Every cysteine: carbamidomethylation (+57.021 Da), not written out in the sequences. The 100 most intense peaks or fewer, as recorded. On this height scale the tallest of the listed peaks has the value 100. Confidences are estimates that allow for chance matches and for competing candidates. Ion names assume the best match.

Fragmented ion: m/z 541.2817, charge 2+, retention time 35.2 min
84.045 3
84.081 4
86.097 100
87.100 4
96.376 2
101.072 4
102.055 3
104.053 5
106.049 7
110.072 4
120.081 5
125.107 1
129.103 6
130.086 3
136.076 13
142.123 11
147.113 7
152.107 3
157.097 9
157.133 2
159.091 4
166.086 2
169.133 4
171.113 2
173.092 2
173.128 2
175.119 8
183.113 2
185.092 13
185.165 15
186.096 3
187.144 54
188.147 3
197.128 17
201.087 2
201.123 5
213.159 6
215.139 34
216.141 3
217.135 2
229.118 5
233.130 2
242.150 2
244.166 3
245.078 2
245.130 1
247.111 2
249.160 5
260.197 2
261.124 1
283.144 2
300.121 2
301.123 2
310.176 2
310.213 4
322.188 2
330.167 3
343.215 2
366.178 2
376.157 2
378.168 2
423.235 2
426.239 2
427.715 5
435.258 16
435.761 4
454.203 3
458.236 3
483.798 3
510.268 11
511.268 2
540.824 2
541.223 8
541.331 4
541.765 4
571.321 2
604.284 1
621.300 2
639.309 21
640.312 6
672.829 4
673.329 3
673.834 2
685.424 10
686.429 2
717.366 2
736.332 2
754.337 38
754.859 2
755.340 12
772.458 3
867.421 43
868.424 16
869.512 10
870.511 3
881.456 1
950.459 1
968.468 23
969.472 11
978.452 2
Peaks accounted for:
* 84.045 = immonium E-H2O
* 86.097 = immonium L/I
* 87.100 = immonium L/I iso1
* 102.055 = immonium E
* 120.081 = immonium F
* 175.119 = y1
* 187.144 = a2
* 188.147 = a2 iso1
* 197.128 = b2-H2O
* 201.123 = int(LD-CO)
* 215.139 = b2
* 216.141 = b2 iso1
* 229.118 = int(LD)
* 245.078 = int(DE)
* 310.213 = b3-H2O
* 322.188 = y2
* 330.167 = int(TLD)
* 423.235 = y3
* 510.268 = y4
* 511.268 = y4 iso1
* 621.300 = y5-H2O
* 639.309 = y5
* 640.312 = y5 iso1
* 736.332 = y6-H2O
* 754.337 = y6
* 755.340 = y6 iso1
* 867.421 = y7
* 868.424 = y7 iso1
* 950.459 = y8-H2O
* 968.468 = y8
* 969.472 = y8 iso1
Assignment: ITLDESTFR
Estimated probability: 99%
Theoretical neutral mass: 1080.5451 Da
Taxon: Psylliodes chrysocephalus
Residues the ladder does not order: none

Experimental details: Sample: Psylliodes chrysocephalus. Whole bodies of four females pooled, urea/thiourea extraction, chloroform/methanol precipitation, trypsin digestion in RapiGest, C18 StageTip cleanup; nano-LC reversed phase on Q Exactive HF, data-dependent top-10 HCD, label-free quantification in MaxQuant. Sample details: material: whole body, adult females (pool of 4). Proteolytic enzyme: trypsin. Fragmentation by HCD.